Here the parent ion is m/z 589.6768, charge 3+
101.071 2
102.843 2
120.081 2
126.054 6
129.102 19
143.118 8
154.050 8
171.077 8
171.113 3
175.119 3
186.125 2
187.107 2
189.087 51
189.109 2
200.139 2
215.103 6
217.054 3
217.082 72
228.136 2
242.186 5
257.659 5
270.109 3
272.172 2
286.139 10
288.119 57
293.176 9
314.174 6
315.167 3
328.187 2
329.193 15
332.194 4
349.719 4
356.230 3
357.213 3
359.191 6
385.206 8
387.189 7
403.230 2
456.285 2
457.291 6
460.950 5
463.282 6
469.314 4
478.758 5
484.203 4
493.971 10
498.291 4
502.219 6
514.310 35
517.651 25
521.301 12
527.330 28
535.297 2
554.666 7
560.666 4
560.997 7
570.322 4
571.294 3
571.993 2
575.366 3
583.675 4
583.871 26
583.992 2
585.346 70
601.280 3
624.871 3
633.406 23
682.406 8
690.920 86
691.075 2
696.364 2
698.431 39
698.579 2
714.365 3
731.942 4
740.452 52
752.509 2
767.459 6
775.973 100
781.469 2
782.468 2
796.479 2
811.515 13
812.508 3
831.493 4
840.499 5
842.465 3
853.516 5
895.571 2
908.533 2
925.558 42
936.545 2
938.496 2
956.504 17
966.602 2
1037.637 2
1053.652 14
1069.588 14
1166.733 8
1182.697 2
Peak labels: 175.119: y(1); 272.172: y(2); 329.193: y(3); 457.291: y(4); 514.310: y(5); 257.659: y(5)++; 585.346: y(6); 293.176: y(6)++; 698.431: y(7); 349.719: y(7)++; 811.515: y(8); 925.558: y(9); 463.282: y(9)++; 1053.652: y(10); 527.330: y(10)++; 1166.733: y(11); 583.871: y(11)++; 633.406: y(12)++; 690.920: y(13)++; 740.452: y(14)++; 493.971: y(14)+++; 775.973: y(15)++; 517.651: y(15)+++; 840.499: y(16)++; 560.666: y(16)+++; 217.082: b(2); 288.119: b(3); 387.189: b(4); 502.219: b(5); 601.280: b(6); 714.365: b(7); 842.465: b(8); 956.504: b(9); 478.758: b(9)++; 1069.588: b(10); 535.297: b(10)++; 908.533: y(9)-NH3; 682.406: y(13)-NH3++; 731.942: y(14)-NH3++; 767.459: y(15)-NH3++; 831.493: y(16)-H2O++; 270.109: b(3)-H2O; 484.203: b(5)-H2O; 938.496: b(9)-H2O; 189.087: a(2); 359.191: a(4); 583.675: prec-H2O+++; 143.118: AV-CO internal; 171.113: AV internal; 186.125: GK internal; 187.107: VD-CO internal; 200.139: NI-CO internal; 215.103: VD internal; 228.136: NI internal; 242.186: LK internal; 286.139: AVD internal; 314.174: VDV internal; 328.187: DVL internal; 356.230: LKN internal; 385.206: AVDV internal; 456.285: DVLK internal; 469.314: LKNI internal; 560.997: y(16)+++ 13C
Top hit: SEAVDVLKNILAGKGPR
ID confidence: 99%
Could also be: -
Elemental formula: C77H135N23O24
Precursor error: +2.0 ppm
Explained intensity: 88%
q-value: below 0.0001
Taxon: Akkermansia muciniphila
Stretches of unproven order: none

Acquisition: The sample is from Akkermansia muciniphila ATCC BAA-835. Recorded for this sample: strain: MucT (ATCC BAA-835); material: cells; medium: basal medium; treatment: vehicle control; time: 12 h. Proteolysis: trypsin. MS/MS on Orbitrap Exploris 480, fragmentation by HCD.